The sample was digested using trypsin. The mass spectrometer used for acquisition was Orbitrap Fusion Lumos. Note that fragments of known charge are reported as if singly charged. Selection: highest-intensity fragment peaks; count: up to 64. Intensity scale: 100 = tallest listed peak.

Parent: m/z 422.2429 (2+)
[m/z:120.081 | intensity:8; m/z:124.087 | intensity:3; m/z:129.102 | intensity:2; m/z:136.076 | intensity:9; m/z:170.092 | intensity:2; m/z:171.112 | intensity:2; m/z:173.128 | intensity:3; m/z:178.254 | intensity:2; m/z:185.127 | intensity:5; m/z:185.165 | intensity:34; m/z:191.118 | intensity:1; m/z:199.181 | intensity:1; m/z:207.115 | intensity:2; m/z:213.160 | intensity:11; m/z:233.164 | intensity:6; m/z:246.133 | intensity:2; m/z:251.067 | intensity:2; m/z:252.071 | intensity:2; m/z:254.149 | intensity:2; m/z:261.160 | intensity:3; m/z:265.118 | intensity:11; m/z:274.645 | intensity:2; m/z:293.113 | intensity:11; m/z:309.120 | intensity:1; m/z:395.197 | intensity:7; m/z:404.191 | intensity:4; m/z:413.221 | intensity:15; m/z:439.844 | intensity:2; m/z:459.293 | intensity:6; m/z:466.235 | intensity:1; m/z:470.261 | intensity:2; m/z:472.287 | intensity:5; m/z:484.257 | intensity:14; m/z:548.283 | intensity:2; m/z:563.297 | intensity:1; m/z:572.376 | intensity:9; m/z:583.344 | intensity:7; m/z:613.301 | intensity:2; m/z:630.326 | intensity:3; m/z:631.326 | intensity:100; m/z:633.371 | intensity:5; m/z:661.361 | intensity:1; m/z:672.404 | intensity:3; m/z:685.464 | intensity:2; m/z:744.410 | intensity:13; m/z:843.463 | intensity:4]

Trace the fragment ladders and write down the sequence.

Taking the precursor at m/z 422.2429 with its charge of 2+, we get a neutral mass of 842.471 Da.

y-ion series, C-terminus onward, starting at 19.018 (water plus a proton):
y1 185.127: +166.109 = R(+10.01)
y3 413.221: +228.094 = a gap (could be D + L/I, or E + V, or M + P, or N + N, in either order)
y4 484.257: +71.036 = A
y5 631.326: +147.069 = F
y6 744.410: +113.084 = L/I
Interval from the last y ion to the full peptide (MH+): 99.07 = V

Together the steps give VLFA[228.094 Da]R[Label:13C(6)15N(4)], with each open stretch written as its mass. Any L could be I.

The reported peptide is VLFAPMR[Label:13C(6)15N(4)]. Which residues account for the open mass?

228.094 Da is PM, whose residues add up to 228.093.
Whole peptide: calculated 842.471 Da, measured 842.471.

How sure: 99%
What each peak is: y1 +R[Label:13C(6)15N(4)] 185.127; y3 +PM 413.221; y4 +A 484.257; y5 +F 631.326; y6 +L 744.410; b2 +VL 213.160; a2 185.165; LF-CO internal 233.164; LF internal 261.160; immonium F 120.081